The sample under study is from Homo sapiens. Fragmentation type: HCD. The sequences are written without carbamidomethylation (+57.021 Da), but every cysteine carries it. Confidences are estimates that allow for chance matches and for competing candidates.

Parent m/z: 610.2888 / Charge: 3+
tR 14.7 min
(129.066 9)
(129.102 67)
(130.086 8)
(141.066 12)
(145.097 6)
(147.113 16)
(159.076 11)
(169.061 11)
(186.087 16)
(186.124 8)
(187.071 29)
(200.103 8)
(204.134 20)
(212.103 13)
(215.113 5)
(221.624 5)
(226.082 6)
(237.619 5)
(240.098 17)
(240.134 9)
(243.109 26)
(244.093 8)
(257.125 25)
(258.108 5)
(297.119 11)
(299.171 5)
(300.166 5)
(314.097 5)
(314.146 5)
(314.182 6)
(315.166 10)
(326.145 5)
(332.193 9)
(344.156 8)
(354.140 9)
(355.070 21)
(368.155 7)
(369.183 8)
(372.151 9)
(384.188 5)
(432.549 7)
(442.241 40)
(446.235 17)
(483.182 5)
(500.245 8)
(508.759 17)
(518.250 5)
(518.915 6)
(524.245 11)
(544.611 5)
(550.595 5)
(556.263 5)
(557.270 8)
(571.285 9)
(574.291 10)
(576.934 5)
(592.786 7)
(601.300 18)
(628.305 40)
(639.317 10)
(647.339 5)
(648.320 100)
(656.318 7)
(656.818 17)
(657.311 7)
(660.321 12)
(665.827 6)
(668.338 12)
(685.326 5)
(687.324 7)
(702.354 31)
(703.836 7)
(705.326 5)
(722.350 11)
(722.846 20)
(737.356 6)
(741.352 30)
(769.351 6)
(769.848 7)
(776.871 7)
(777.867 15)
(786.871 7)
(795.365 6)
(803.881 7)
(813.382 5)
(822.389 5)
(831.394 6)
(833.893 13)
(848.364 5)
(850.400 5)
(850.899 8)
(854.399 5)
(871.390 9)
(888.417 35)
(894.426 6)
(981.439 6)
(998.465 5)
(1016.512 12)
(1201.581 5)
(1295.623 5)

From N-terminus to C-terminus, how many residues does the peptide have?
A total of 18 residues.

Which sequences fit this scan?
EGAQNQGQKGEGAQNQGK (0.99)

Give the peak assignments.
- y1 +K, 147.113
- y2 +G, 204.134
- y3 +Q, 332.193
- y4 +N, 446.235
- y5 +Q, 574.291
- y7 +GA, 702.354
- y8 +E, 831.394
- y9 +G, 888.417
- y10 +K, 1016.512
- y10++, 508.759
- y12 +GQ, 1201.581
- y12++, 601.300
- y14++ +NQ, 722.350
- b2 +EG, 187.071
- b3 +A, 258.108
- b10, 998.465
- y1-H2O, 129.102
- y1-NH3, 130.086
- y2-H2O, 186.124
- y3-H2O, 314.182
- y3-NH3, 315.166
- y5-NH3, 557.270
- y6-NH3, 628.305
- y7-NH3, 685.326
- y9-NH3, 871.390
- y10-NH3++, 500.245
- y12-NH3++, 592.786
- y13-H2O++, 656.318
- y13-NH3++, 656.818
- y15-NH3++, 777.867
- b2-H2O, 169.061
- b3-H2O, 240.098
- b4-H2O, 368.155
- b5-NH3, 483.182
- b10-NH3, 981.439
- a2, 159.076
- int. GEG-H2O, 226.082
- int. GEG, 244.093
- int. GAQ, 257.125
- int. AQN, 314.146
- int. QGQK, 442.241

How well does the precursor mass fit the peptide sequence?
Error in ppm: -0.8 (calculated m/z 610.2893).

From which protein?
Ribosome-binding protein 1 (RRBP1, Q9P2E9), residues 503 to 520.

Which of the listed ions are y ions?
y1, y2, y3, y4, y5, y7, y8, y9, y10, y12 and y14.

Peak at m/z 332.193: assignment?
For m/z 332.193, the assignment is y3: the last 3 residues (QGK), charge 1+.